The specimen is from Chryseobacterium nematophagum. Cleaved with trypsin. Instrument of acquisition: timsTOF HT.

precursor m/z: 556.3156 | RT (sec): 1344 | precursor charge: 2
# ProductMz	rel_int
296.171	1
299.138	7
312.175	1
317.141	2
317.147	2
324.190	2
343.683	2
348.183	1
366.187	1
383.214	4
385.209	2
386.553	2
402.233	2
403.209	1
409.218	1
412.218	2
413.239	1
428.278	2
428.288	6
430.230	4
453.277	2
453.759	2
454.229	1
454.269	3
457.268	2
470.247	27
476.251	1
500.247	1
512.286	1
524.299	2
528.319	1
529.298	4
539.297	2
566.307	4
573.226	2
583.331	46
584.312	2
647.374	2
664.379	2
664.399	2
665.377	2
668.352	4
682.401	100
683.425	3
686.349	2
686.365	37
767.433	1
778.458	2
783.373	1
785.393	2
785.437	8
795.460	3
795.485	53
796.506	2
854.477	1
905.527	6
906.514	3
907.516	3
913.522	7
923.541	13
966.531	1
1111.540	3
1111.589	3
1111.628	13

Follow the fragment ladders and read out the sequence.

Given a precursor m/z of 556.3156 and a charge of 2+, the neutral mass equals 1110.617 Da.

y fragments, read from the C-terminus, starting with one water and one proton (19.018):
y2 312.175: +293.157 = a gap (could be H + R, in either order)
y3 383.214: +71.039 = A
y4 470.247: +87.033 = S
y5 583.331: +113.084 = L/I
y6 682.401: +99.070 = V
y7 795.485: +113.084 = L/I
y8 923.541: +128.056 = Q
Subtracting the last y ion from MH+: 188.08 = a gap (could be S + T, in either order)

b ions in order from the N-terminus, measured from a proton (1.007):
b(n) 317.147: +316.140 = a gap (could be C(+57.02) + R, in either order)
b(n) 430.230: +113.083 = L/I
b(n) 529.298: +99.068 = V

These steps get as far as [gap 188.08]QLVLSA[gap 293.157], leaving the gaps open. L = Leu or Ile.

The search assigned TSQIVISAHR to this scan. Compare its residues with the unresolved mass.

TS weighs 188.080, for the gap of 188.08.
HR weighs 293.160, for the gap of 293.157.
Total: 1110.615 Da calculated, 1110.617 Da from the precursor.

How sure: secure
Identified fragments: b3-H2O at 299.138, y2 at 312.175, b3 at 317.147, y3-NH3 at 366.187, y3 at 383.214, a4 at 402.233, ISAH internal at 409.218, b4-H2O at 412.218, b4 at 430.230, y8-NH3++ at 453.759, y4 at 470.247, b5 at 529.298, y5-NH3 at 566.307, y5 at 583.331, y6-NH3 at 665.377, y6 at 682.401, y7-NH3 at 778.458, y7 at 795.485, y8-H2O at 905.527, y8-NH3 at 906.514, y8 at 923.541, p at 1111.628